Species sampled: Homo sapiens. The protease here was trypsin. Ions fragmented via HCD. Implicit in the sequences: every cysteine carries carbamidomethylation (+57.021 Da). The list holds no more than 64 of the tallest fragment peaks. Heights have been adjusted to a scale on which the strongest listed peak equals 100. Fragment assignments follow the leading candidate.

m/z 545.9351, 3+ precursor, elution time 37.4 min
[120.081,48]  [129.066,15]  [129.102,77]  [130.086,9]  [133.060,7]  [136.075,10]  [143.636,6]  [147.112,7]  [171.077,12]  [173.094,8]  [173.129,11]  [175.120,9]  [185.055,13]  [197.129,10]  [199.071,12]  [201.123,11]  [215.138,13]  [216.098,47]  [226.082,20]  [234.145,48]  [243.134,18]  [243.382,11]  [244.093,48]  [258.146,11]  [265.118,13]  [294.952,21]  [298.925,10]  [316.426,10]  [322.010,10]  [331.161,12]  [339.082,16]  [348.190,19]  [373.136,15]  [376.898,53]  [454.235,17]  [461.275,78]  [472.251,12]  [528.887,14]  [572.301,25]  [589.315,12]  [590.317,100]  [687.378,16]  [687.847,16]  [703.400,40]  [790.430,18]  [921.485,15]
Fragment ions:
- 147.112: y1 +K
- 234.145: y2 +S
- 348.190: y3 +N
- 461.275: y4 +L
- 590.317: y5 +E
- 703.400: y6 +L
- 790.430: y7 +S
- 921.485: y8 +M
- 244.093: b2 +NE
- 373.136: b3 +E
- 129.102: y1-H2O
- 130.086: y1-NH3
- 331.161: y3-NH3
- 572.301: y5-H2O
- 687.847: y12-H2O^2
- 226.082: b2-H2O
- 216.098: a2
- 173.129: int. SL-CO
- 201.123: int. SL
- 215.138: int. LE-CO
- 243.134: int. LE
Match: NEEVKN[Deamidated]MSLELNSK
Est. probability: 98%
Calculated monoisotopic mass: 1634.7822 Da | Protein match: Angiopoietin-related protein 3 (ANGPTL3, Q9Y5C1) | Location: 110-123 | Protein's organism: Homo sapiens | Precursor neutral mass: 1634.783 Da